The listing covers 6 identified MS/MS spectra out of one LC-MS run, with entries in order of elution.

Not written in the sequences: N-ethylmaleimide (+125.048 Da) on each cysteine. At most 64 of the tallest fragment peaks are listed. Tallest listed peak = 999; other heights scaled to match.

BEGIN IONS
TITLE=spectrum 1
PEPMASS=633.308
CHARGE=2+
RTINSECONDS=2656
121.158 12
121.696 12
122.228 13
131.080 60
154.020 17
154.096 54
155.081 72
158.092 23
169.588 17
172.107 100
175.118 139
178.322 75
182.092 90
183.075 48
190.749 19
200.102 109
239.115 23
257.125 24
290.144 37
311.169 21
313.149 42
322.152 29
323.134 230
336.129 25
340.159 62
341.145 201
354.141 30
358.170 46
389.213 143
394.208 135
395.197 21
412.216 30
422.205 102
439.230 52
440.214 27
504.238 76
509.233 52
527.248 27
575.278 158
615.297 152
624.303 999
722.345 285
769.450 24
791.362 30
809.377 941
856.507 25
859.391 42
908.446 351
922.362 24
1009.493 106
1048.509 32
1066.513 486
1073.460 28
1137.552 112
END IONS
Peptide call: QAGTVSFADVDR (99%)
Calculated mass: 1264.6048 Da; Bond coverage: 11 of 11
Assigned peaks:
- 158.09: y1-17
- 172.11: a2
- 175.12: y1
- 182.09: b2-18
- 183.08: b2-17
- 200.10: b2
- 239.12: b3-18
- 257.13: b3
- 290.14: y2
- 340.16: b4-18
- 341.15: b4-17
- 358.17: b4
- 389.21: y3
- 439.23: b5-18
- 440.21: b5-17
- 504.24: y4
- 527.25: b6-17
- 575.28: y5
- 624.30: p-18^2
- 722.35: y6
- 791.36: y7-18
- 809.38: y7
- 859.39: b9-18
- 908.45: y8
- 1009.49: y9
- 1048.51: y10-18
- 1066.51: y10
- 1137.55: y11

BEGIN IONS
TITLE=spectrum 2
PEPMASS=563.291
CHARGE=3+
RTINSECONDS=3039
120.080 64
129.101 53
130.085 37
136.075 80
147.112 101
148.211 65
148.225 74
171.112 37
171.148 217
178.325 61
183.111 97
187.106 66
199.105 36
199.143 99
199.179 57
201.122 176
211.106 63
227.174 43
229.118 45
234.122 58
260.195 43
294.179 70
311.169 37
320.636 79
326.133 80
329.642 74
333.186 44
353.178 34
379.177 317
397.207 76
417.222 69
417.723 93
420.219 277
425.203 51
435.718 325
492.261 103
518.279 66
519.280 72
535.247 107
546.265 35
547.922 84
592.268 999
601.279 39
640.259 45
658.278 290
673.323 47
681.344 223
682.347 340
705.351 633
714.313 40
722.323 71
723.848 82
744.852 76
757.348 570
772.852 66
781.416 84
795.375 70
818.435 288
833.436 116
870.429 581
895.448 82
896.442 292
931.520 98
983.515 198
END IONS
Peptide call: HSSSSTAVLLLGDSGTR (99%)
Calculated mass: 1686.8537 Da; Bond coverage: 8 of 16
Assigned peaks:
- 171.11: int. AV
- 199.18: int. LL-28
- 227.17: int. LL
- 320.64: b7-18^2
- 329.64: b7^2
- 333.19: y3
- 353.18: y7^2
- 379.18: b8^2
- 420.22: y4
- 435.72: b9^2
- 492.26: b10^2
- 535.25: y5
- 592.27: y6
- 658.28: b7
- 705.35: y7
- 757.35: b8
- 818.44: y8
- 870.43: b9
- 931.52: y9
- 983.52: b10

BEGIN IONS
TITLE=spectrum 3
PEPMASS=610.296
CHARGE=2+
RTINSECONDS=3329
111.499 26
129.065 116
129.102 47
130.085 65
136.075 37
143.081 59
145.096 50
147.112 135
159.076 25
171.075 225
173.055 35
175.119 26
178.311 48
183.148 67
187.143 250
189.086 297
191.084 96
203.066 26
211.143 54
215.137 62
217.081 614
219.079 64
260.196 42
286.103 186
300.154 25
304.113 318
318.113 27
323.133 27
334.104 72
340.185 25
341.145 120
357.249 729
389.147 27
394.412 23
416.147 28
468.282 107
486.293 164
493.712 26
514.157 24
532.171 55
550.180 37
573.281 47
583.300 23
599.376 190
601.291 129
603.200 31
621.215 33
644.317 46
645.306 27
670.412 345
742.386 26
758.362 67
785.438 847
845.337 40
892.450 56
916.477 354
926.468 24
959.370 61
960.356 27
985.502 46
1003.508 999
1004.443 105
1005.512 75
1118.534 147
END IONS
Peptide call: TDSMDALEPLK (99%)
Calculated mass: 1218.5802 Da; Bond coverage: 10 of 10
Assigned peaks:
- 129.10: y1-18
- 130.09: y1-17
- 147.11: y1
- 183.15: int. PL-28
- 189.09: a2
- 191.08: int. SM-28
- 203.07: int. DS
- 211.14: int. PL
- 217.08: b2
- 219.08: int. SM
- 260.20: y2
- 286.10: b3-18
- 300.15: int. DAL
- 304.11: b3
- 318.11: int. MDA
- 334.10: int. DSM
- 340.19: int. LEP
- 357.25: y3
- 468.28: y4-18
- 486.29: y4
- 532.17: b5-18
- 550.18: b5
- 599.38: y5
- 601.29: p-18^2
- 603.20: b6-18
- 621.22: b6
- 670.41: y6
- 785.44: y7
- 845.34: b8-18
- 916.48: y8
- 985.50: y9-18
- 1003.51: y9
- 1118.53: y10

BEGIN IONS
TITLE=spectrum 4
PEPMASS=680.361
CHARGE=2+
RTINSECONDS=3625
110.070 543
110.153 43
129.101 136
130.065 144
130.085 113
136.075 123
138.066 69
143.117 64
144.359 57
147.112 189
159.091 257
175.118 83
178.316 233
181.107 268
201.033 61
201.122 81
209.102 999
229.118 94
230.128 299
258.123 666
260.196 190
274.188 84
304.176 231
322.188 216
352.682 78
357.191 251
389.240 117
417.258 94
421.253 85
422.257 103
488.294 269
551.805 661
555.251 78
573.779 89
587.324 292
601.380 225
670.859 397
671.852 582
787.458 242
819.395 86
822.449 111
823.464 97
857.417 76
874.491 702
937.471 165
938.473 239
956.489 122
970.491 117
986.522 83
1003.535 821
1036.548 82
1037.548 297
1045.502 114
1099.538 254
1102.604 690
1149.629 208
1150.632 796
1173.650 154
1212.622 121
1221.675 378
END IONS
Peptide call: WAVESWLANRK (99%)
Calculated mass: 1358.7095 Da; Bond coverage: 9 of 10; Protein match: BY PROTMAP: gi|472580496|gb|EMS18292.1| metallo-beta-lactamase domain containing protein [Rhodosporidium toruloides NP11] gi|647402276|emb|CDR48558.1| RHTO0S18e02762g1_1 [Rhodosporidium toruloides] (FGENESH: predicted gene_4.25, A0A0K3CBY7)
Assigned peaks:
- 129.10: y1-18
- 130.09: y1-17
- 147.11: y1
- 159.09: imm(W)
- 201.12: int. VE-28
- 229.12: int. VE
- 230.13: a2
- 258.12: b2
- 357.19: b3
- 417.26: y3
- 488.29: y4
- 551.81: y9^2
- 587.32: y10^2
- 601.38: y5
- 671.85: p-17^2
- 787.46: y6
- 874.49: y7
- 1003.54: y8
- 1102.60: y9
- 1173.65: y10

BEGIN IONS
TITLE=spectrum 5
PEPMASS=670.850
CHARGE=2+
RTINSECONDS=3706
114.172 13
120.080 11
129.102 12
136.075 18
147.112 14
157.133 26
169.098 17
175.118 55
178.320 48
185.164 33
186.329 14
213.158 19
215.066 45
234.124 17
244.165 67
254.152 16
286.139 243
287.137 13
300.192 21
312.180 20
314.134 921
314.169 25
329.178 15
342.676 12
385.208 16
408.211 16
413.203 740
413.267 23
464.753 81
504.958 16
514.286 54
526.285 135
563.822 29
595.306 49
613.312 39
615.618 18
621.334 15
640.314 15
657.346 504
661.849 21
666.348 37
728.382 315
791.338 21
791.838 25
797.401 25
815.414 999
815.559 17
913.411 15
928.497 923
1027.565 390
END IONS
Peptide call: [Acetyl]-GDVVISAPTFHR (99%)
Calculated mass: 1339.6884 Da; Bond coverage: 9 of 11
Assigned peaks:
- 120.08: imm(F)
- 169.10: int. AP
- 175.12: y1
- 185.16: int. VI-28
- 213.16: int. VI
- 215.07: b2
- 286.14: a3
- 300.19: int. VIS
- 312.18: y2
- 314.13: b3
- 314.17: int. DVV
- 385.21: a4
- 408.21: y7^2
- 413.20: b4
- 464.75: y8^2
- 514.29: y9^2
- 526.29: b5
- 563.82: y10^2
- 595.31: b6-18
- 613.31: b6
- 621.33: y11^2
- 640.31: y5-17
- 657.35: y5
- 661.85: p-18^2
- 666.35: b7-18
- 728.38: y6
- 797.40: y7-18
- 815.41: y7
- 928.50: y8
- 1027.57: y9

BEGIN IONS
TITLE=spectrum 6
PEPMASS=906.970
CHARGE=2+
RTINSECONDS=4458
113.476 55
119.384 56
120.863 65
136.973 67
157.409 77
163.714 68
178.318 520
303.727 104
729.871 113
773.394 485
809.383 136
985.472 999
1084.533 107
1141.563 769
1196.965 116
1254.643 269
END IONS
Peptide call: LLNSMIGVPDPTMTPAR (90%)
Calculated mass: 1811.9274 Da; Bond coverage: 5 of 16
Assigned peaks:
- 773.39: y7
- 985.47: y9
- 1084.53: y10
- 1141.56: y11
- 1254.64: y12

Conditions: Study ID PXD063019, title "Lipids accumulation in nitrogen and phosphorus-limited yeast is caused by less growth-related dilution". The study's record names Yarrowia lipolytica and Rhodotorula toruloides. Sample conditions: strain: IFO0880; material: cells; method: label-free data-dependent acquisition, Orbitrap Fusion Lumos. Digested with trypsin. Ion dissociation was performed by HCD.